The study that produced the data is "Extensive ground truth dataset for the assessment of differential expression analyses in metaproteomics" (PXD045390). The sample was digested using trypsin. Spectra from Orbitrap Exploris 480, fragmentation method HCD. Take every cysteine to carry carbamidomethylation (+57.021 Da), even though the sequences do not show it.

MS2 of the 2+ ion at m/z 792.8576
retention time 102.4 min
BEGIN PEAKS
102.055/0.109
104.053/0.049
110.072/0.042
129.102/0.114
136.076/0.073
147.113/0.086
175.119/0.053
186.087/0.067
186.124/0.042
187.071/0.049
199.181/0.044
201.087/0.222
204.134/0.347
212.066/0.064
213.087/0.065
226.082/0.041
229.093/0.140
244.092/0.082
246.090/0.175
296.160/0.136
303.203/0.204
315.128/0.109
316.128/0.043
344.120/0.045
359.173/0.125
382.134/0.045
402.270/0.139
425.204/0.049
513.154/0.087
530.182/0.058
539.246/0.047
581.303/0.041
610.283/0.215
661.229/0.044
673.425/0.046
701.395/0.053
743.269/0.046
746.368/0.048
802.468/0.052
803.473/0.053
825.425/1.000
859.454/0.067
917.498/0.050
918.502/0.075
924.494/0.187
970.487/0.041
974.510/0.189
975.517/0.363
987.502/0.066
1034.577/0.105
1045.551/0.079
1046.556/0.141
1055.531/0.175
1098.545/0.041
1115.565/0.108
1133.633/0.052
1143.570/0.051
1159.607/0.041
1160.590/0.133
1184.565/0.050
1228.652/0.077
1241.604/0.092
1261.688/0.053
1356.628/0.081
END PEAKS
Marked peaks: 175.12 is y1; 581.30 is y5; 825.43 is y7; 924.49 is y8; 1055.53 is y9; 1184.57 is y10; 1241.60 is y11; 1356.63 is y12; 229.09 is b2; 344.12 is b3; 530.18 is b5; 661.23 is b6; 212.07 is b2-NH3; 513.15 is b5-NH3; 743.27 is b7-NH3; 316.13 is a3; 102.06 is immonium E; 104.05 is immonium M
Shortlist: {"NNDGEMVPFSAFTR": 0.99}
Mods: none | Elemental formula: C68H101N19O23S | Precursor mass error: -2.0 ppm | Cleavages seen: 8 of 13 | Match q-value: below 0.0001